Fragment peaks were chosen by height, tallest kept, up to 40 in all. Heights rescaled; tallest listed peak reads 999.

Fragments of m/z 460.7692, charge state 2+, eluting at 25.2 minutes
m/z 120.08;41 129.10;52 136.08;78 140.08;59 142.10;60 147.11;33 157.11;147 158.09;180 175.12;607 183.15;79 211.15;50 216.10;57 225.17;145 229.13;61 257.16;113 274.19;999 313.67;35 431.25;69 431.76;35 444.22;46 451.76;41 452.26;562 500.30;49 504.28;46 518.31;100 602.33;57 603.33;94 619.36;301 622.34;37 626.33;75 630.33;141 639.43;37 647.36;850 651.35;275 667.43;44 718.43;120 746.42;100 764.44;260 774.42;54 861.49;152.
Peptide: RIFTEVR
Assignment confidence: almost certain
Elemental formula: C41H69N13O11
Calculated mass: 919.5240 Da
Precursor mass error: -0.1 ppm
Protein match: Nuclear pore complex protein (LOC113505821, A0A7E5WVA0)
Location: 257-263
Organism: Trichoplusia ni
Fragment annotation:
m/z 120.08;41[immonium F] 129.10;52[?] 136.08;78[?] 140.08;59[?] 142.10;60[?] 147.11;33[?] 157.11;147[y1-H2O] 158.09;180[y1-NH3] 175.12;607[y1] 183.15;79[?] 211.15;50[?] 216.10;57[?] 225.17;145[?] 229.13;61[?] 257.16;113[y2-NH3] 274.19;999[y2] 313.67;35[?] 431.25;69[?] 431.76;35[?] 444.22;46[?] 451.76;41[precursor-H2O^2+] 452.26;562[precursor-NH3^2+] 500.30;49[b4-H2O] 504.28;46[y4] 518.31;100[b4] 602.33;57[?] 603.33;94[?] 619.36;301[a5] 622.34;37[?] 626.33;75[?] 630.33;141[b5-NH3] 639.43;37[?] 647.36;850[b5] 651.35;275[y5] 667.43;44[?] 718.43;120[a6] 746.42;100[b6] 764.44;260[y6] 774.42;54[?] 861.49;152[?].

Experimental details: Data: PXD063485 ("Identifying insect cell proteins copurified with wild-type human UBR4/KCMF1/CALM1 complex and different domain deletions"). The biological source of the sample is Trichoplusia ni. Sample details: strain: High Five cells; material: purified recombinant human UBR4/KCMF1/CALM1 complex with copurified insect proteins; extract: HisTrap affinity and size-exclusion purification. The protease used was trypsin. Spectra from Orbitrap Exploris 480, fragmentation method HCD.